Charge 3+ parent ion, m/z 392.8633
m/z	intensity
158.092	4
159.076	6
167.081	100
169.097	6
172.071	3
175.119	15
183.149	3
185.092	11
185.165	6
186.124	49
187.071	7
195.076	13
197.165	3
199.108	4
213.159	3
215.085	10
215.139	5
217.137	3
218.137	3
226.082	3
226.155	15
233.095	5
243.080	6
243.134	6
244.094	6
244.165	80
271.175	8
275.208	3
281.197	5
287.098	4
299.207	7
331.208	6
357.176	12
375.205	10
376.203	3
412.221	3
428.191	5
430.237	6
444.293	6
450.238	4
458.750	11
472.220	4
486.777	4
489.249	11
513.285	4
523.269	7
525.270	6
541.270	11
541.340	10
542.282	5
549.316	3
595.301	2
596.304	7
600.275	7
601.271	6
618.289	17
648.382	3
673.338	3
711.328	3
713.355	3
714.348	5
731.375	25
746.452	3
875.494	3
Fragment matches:
- y2, 244.165
- y3, 375.205
- y4, 489.249
- y5, 618.289
- y6, 731.375
- y7^2+, 430.237
- y8^2+, 458.750
- y2-H2O, 226.155
- y4-NH3, 472.220
- y5-H2O, 600.275
- y6-NH3, 714.348
- y8-NH3^2+, 450.238
- b2-H2O, 243.080
- b4-H2O, 428.191
- a2, 233.095
- GKI internal, 299.207
- IEN internal, 357.176
Best match: EMGKIENMPK 0.99
Calculated monoisotopic mass: 1175.5679 Da; Explained intensity: 37%; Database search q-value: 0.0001; Protein: Translation initiation factor IF-3 (infC, Q5LQ58); Position in protein: 157-166; Observed mass: 1175.568 Da; Order taken from the database: E1-M2, P9-K10

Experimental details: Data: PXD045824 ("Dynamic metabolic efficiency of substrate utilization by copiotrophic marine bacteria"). The study covers Alteromonas macleodii and Ruegeria pomeroyi DSS-3. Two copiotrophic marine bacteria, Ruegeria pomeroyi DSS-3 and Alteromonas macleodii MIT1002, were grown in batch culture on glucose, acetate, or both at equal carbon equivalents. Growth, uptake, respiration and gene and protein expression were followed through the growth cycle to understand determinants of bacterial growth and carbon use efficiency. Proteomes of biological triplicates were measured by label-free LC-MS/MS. Recorded for this sample: strain: DSS-3; material: cells; medium: glucose + acetate. Digestion protease: trypsin. The experiment used Orbitrap Fusion as its mass spectrometer.